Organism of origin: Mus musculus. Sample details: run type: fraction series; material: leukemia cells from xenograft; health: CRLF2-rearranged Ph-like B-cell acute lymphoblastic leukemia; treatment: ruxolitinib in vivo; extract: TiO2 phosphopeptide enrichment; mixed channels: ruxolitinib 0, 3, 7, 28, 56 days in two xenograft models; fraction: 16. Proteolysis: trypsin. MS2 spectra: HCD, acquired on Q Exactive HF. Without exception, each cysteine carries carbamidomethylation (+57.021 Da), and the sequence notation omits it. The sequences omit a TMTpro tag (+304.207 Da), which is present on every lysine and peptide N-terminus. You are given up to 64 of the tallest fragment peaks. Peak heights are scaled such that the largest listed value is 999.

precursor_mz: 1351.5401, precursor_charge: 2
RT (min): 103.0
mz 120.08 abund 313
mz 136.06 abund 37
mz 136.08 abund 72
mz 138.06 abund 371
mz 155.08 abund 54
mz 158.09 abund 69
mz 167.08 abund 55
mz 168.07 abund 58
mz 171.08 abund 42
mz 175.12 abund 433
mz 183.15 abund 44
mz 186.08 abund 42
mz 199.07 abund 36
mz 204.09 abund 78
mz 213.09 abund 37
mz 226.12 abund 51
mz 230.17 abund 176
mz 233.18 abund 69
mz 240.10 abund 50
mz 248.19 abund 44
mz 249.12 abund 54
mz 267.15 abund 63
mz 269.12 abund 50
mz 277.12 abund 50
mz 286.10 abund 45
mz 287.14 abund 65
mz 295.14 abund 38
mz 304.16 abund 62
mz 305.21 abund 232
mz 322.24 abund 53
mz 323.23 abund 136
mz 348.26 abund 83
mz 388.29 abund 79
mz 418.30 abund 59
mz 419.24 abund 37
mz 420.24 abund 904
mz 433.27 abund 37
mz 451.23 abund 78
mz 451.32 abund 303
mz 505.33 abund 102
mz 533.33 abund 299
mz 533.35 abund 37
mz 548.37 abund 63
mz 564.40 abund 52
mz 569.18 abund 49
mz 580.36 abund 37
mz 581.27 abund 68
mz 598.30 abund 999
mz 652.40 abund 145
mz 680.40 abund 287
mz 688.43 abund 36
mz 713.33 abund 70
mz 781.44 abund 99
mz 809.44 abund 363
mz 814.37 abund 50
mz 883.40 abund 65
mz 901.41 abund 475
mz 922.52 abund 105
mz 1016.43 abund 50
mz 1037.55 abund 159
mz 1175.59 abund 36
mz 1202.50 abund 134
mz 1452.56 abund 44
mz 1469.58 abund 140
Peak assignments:
175.12	y1
304.16	y2
451.23	y3
598.30	y4
713.33	y5
814.37	y6
901.41	y7
1016.43	y8
1202.50	y10
420.24	b1
533.33	b2
680.40	b3
809.44	b4
922.52	b5
1037.55	b6
158.09	y1-NH3
287.14	y2-NH3
581.27	y4-NH3
883.40	y7-H2O
505.33	a2
652.40	a3
781.44	a4
249.12	FE-CO internal
267.15	FF-CO internal
277.12	FE internal
295.14	FF internal
120.08	imm F
305.21	tag ion
Ranking: {"DLFELDS(ph)S(ph)EGEDSTDFFER": "secure, 99%"}
Modifications: phosphorylation on S7 and phosphorylation on S8 | Monoisotopic mass: 2701.0682 Da | Mass error: -1.0 ppm | Intensity explained: 68% | Bonds covered: 15 of 18 | Protein: Nucleolar complex protein 2 homolog (Noc2l, Q9WV70)